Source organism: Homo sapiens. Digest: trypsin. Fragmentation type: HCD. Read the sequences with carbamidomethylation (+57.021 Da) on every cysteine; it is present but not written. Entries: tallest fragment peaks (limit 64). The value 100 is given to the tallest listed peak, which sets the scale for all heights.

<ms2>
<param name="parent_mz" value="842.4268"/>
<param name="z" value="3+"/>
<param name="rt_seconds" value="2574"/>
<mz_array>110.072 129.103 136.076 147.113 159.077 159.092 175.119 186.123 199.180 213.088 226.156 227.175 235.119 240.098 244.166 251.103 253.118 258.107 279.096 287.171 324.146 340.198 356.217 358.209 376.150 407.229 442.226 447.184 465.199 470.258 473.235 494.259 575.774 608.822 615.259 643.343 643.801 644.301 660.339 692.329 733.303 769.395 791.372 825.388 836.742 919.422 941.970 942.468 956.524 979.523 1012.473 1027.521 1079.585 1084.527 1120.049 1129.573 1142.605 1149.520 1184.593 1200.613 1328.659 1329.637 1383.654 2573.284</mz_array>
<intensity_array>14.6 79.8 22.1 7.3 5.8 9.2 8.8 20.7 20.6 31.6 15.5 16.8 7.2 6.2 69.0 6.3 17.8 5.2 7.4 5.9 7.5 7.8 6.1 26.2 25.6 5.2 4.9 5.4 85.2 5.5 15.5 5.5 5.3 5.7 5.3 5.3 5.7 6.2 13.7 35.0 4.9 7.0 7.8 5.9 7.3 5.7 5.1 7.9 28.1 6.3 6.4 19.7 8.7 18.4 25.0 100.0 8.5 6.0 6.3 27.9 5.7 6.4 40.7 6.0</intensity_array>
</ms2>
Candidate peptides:
1) TGKADGLTVLWPHHQDFQSYPK	very strong
Mods: none; Monoisotopic mass: 2524.2499 Da; Mass error: +3.4 ppm; Intensity explained: 49%; Backbone bonds with an ion: 15 of 21; Protein: Interleukin-1 receptor type 2 (IL1R2, P27930); Position in protein: 377-398
Fragment annotation: imm. H 110.07; y(1)-H2O 129.10; imm. Y 136.08; y(1) 147.11; b(2) 159.08; imm. W 159.09; y(2)-H2O 226.16; y(2) 244.17; b(3) 287.17; b(4)-H2O 340.20; b(4) 358.21; y(3) 407.23; b(10)-NH3++ 470.26; b(5) 473.24; y(4) 494.26; b(7) 643.34; y(10)++ 643.80; y(10)++ M+1 644.30; y(11)++ 692.33; y(6) 769.40; precursor-NH3+++ 836.74; y(15)++ 941.97; y(15)++ M+1 942.47; b(10) 956.52; y(8) 1012.47; y(18)++ 1084.53; y(19)++ 1120.05; b(11) 1142.61; y(9) 1149.52; y(11) 1383.65